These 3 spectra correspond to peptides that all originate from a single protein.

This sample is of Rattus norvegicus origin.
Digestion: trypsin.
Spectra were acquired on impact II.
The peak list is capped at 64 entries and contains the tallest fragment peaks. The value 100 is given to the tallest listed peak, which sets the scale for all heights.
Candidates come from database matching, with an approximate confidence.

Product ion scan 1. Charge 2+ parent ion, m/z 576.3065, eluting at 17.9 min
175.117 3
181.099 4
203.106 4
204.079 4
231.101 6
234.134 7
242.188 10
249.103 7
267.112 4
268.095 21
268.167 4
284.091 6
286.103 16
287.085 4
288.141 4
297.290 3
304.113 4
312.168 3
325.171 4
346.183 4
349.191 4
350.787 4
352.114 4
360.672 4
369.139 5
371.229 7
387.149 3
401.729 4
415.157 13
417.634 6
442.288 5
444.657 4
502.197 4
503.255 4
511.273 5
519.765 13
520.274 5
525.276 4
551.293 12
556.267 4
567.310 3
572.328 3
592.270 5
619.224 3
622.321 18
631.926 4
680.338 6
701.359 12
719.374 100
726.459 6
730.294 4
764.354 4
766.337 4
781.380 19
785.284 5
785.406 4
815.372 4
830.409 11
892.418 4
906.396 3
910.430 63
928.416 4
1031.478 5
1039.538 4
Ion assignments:
175.117  y(1) +R
551.293  y(4) +YNV
680.338  y(5) +E
781.380  y(6) +T
910.430  y(7) +E
519.765  y(8)++ +K
242.188  b(2) +LK
371.229  b(3) +E
764.354  y(6)-NH3
892.418  y(7)-H2O
567.310  parent-H2O++
Match: LKETEYNVR
Confidence in the match: 99%
Runners-up: n/a

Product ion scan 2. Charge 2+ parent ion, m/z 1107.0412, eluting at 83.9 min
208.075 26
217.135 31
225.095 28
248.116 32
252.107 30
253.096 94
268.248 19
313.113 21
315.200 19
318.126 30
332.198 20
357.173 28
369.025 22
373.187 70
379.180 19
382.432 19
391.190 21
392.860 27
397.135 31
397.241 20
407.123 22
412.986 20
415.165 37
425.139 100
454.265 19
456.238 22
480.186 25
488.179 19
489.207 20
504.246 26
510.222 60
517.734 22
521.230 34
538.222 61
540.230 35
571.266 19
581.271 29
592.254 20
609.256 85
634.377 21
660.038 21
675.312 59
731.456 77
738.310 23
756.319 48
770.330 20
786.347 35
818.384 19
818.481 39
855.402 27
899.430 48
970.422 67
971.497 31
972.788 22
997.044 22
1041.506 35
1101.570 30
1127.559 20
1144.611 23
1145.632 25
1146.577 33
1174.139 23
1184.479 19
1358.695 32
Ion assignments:
731.456  y(6)
818.481  y(7) +S
1144.611  y(10) +PND
1358.695  y(12) +DV
253.096  b(2) +DH
425.139  b(4) +GD
538.222  b(5) +L
609.256  b(6) +A
756.319  b(7) +F
855.402  b(8) +V
970.422  b(9) +D
1127.559  y(10)-NH3
407.123  b(4)-H2O
738.310  b(7)-H2O
225.095  a(2)
581.271  a(6)
332.198  internal-LAF
373.187  internal-PFQ
Match: DHGDLAFVDVPNDSPFQIVK
Confidence in the match: 99%
Runners-up: n/a

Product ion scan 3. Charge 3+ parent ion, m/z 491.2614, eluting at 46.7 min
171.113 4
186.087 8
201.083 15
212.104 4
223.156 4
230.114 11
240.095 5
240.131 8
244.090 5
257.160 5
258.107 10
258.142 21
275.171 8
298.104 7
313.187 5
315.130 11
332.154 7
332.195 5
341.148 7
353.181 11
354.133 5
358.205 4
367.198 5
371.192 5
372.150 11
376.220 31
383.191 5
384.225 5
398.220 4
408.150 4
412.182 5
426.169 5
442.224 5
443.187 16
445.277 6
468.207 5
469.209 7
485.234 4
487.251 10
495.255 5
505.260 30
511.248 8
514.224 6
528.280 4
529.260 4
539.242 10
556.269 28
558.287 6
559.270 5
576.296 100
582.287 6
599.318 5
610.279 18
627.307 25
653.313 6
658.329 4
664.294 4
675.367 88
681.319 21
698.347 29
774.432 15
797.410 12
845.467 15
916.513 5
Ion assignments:
275.171  y(2) +QK
376.220  y(3) +T
505.260  y(4) +E
576.296  y(5) +A
675.367  y(6) +V
774.432  y(7) +V
845.467  y(8) +A
916.513  y(9) +A
186.087  b(2) +AN
315.130  b(3) +E
443.187  b(4) +Q
556.269  b(5) +L
627.307  b(6) +A
698.347  b(7) +A
797.410  b(8) +V
257.160  y(2)-H2O
258.142  y(2)-NH3
358.205  y(3)-H2O
487.251  y(4)-H2O
558.287  y(5)-H2O
559.270  y(5)-NH3
658.329  y(6)-NH3
298.104  b(3)-NH3
539.242  b(5)-NH3
610.279  b(6)-NH3
681.319  b(7)-NH3
171.113  internal-AV
212.104  internal-TQ-H2O
230.114  internal-TQ
240.095  internal-EQ-H2O
244.090  internal-NE
258.107  internal-EQ
313.187  internal-QLA
353.181  internal-EQL-H2O
371.192  internal-EQL
372.150  internal-NEQ
384.225  internal-QLAA
485.234  internal-NEQL
Match: ANEQLAAVVAETQK
Confidence in the match: 99%
Runners-up: n/a

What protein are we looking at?
Arginase-1 (Arg1, P07824).

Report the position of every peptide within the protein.
LKETEYNVR (40-48), DHGDLAFVDVPNDSPFQIVK (49-68), ANEQLAAVVAETQK (76-89).

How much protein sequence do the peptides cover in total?
13% coverage, from 43 of 323 residues.